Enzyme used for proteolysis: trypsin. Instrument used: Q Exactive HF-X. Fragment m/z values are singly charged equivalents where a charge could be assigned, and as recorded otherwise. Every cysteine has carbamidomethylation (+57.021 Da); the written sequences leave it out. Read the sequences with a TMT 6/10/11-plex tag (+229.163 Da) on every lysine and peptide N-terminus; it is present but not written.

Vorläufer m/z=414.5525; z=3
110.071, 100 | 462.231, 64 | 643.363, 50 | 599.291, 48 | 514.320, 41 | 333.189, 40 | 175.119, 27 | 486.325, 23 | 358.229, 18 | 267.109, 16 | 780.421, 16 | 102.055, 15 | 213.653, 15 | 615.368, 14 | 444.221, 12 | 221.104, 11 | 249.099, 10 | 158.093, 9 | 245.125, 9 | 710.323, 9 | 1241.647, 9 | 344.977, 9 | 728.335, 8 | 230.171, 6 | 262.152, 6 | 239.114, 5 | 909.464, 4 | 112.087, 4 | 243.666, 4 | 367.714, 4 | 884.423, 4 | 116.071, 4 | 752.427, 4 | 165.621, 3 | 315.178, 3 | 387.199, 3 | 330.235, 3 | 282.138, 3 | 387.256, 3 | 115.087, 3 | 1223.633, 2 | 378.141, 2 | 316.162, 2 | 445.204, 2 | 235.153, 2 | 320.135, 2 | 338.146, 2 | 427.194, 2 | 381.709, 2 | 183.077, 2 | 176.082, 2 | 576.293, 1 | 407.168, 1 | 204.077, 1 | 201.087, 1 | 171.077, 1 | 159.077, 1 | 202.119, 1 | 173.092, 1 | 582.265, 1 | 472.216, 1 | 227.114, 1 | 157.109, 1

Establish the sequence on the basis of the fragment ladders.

Precursor record: m/z 414.5525 | charge 3+ | neutral mass 1240.636 Da.

y series | from C-terminus | start H2O + H+ (19.018):
y1 175.119: +156.101 = R
y2 262.152: +87.033 = S
y3 333.189: +71.037 = A
y4 462.231: +129.042 = E
y5 599.291: +137.060 = H
y6 728.335: +129.044 = E
y 884.423: +156.088 = possibly R, or G + V
How far from the last y ion to MH+? 357.22 = Q with the terminal +229.16

b fragments, read from the N-terminus, starting with one proton (1.007):
b1 358.229: +357.222 = Q with the terminal +229.16
b 514.320: +156.091 = possibly R, or G + V
b 643.363: +129.043 = E
b 780.421: +137.058 = H
b 909.464: +129.043 = E
Difference between MH+ less water and the last b ion: 314.17 = a gap (residues unknown)

The steps fix Q[156.091 Da]EHEASR, where a mass stands for residues that they leave open.

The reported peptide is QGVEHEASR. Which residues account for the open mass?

GV weighs 156.090, for the gap of 156.091.
The peptide's calculated mass is 1240.636 Da.

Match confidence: 99%
Assigned peaks: 110.071 [imm. H], 462.231 [y4], 643.363 [b4], 599.291 [y5], 514.320 [b3], 333.189 [y3], 175.119 [y1], 486.325 [a3], 358.229 [b1], 267.109 [internal EH], 780.421 [b5], 102.055 [imm. E], 615.368 [a4], 444.221 [y4-H2O], 249.099 [internal EH-H2O], 158.093 [y1-NH3], 245.125 [y2-NH3], 710.323 [y6-H2O], 1241.647 [precursor], 728.335 [y6], 230.171 [intact tag], 262.152 [y2], 239.114 [internal EH-CO], 909.464 [b6], 112.087 [imm. R-NH3], 884.423 [y8], 752.427 [a5], 315.178 [y3-H2O], 330.235 [a1], 387.256 [a2], 316.162 [y3-NH3], 445.204 [y4-NH3], 320.135 [internal HEA-H2O], 338.146 [internal HEA], 381.709 [b5-H2O^2], 183.077 [internal EA-H2O], 201.087 [internal EA], 159.077 [internal AS], 173.092 [internal EA-CO], 582.265 [y5-NH3], 157.109 [y1-H2O]